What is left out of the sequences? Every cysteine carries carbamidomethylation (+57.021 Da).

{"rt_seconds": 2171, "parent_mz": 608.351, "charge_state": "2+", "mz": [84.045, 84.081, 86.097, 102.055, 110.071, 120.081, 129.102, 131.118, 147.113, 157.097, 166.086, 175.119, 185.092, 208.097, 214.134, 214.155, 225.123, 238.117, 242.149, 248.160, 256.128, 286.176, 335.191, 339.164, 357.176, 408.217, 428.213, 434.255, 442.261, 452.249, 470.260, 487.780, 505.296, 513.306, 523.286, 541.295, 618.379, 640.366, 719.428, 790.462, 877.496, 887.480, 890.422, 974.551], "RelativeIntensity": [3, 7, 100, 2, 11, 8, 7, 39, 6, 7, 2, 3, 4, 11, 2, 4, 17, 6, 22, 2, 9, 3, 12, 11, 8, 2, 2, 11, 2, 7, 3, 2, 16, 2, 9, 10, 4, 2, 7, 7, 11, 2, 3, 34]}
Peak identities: Imm-Q-NH3 84.045, Imm-K-NH3 84.081, Imm-L/I 86.097, y1-H2O 129.102, y1 147.113, internal-PS-CO 157.097, internal-PS 185.092, a2 214.155, b2-NH3 225.123, internal-PSA-H2O 238.117, b2 242.149, y2 248.160, internal-PSA 256.128, internal-ATI 286.176, y3 335.191, internal-PSAT 357.176, y4 434.255, internal-PSATI 470.260, y10^2 487.780, y5 505.296, internal-PSATIA 541.295, y6 618.379, y7 719.428, y8 790.462, y9 877.496, y10 974.551
Rank 1: IQPSATIAVSTK - very strong, 99%
PTMs: none | Elemental formula: C53H94N14O18 | Bond coverage: 10 of 11 | Protein match: aspartate transaminase (HYPDE_35948, N0BEB9) | Precursor neutral mass: 1214.687 Da | Order not fixed by the main ion series: I1-Q2

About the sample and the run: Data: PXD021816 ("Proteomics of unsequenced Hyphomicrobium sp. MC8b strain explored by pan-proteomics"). The sample was sourced from Hyphomicrobium sp. MC8b. Recorded for this sample: strain: MC8b; material: cells; medium: mineral minimal medium; time: exponential phase; genome: PRJEB40967. For digestion, trypsin was used. The spectra were recorded on Q Exactive HF.